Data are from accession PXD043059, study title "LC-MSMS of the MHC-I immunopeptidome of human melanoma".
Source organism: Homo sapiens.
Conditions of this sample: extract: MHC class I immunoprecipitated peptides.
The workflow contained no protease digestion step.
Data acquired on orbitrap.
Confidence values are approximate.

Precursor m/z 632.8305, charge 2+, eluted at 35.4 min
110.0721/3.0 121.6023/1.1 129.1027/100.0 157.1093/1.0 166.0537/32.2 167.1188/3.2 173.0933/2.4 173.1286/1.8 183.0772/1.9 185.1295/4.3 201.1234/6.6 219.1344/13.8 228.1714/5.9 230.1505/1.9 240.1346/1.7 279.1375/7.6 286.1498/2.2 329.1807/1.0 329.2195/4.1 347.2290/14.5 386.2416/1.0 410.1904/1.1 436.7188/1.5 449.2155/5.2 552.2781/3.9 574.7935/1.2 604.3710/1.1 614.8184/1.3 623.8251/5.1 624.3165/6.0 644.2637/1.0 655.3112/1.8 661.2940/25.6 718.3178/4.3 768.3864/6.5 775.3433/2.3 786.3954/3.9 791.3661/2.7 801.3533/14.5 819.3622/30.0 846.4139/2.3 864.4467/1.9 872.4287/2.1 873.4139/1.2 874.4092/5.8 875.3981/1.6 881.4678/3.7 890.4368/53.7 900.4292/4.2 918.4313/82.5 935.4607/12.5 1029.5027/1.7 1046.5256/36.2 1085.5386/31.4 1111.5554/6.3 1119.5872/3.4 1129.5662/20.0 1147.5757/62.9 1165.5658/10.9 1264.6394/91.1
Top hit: REYPDGTVKTV
Probability: 99%
Not ruled out: none
Modifications: none
Monoisotopic mass: 1263.6459 Da
Mass error: +0.4 ppm
Share of listed intensity explained: 54%
Bonds covered: 8 of 10
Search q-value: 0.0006
Order not fixed by the main ion series: R1-E2, P4-D5
Marked peaks:
219.1344	y2 +TV
347.2290	y3 +K
604.3710	y6 +GTV
286.1498	b2 +RE
449.2155	b3 +Y
661.2940	b5 +PD
718.3178	b6 +G
819.3622	b7 +T
410.1904	b7²⁺
918.4313	b8 +V
1046.5256	b9 +K
1147.5757	b10 +T
201.1234	y2-H2O
329.2195	y3-H2O
644.2637	b5-NH3
801.3533	b7-H2O
900.4292	b8-H2O
1029.5027	b9-NH3
1129.5662	b10-H2O
791.3661	a7
890.4368	a8
1119.5872	a10
623.8251	parent-H2O²⁺
624.3165	parent-NH3²⁺
228.1714	VK internal
230.1505	KT internal
386.2416	GTVK internal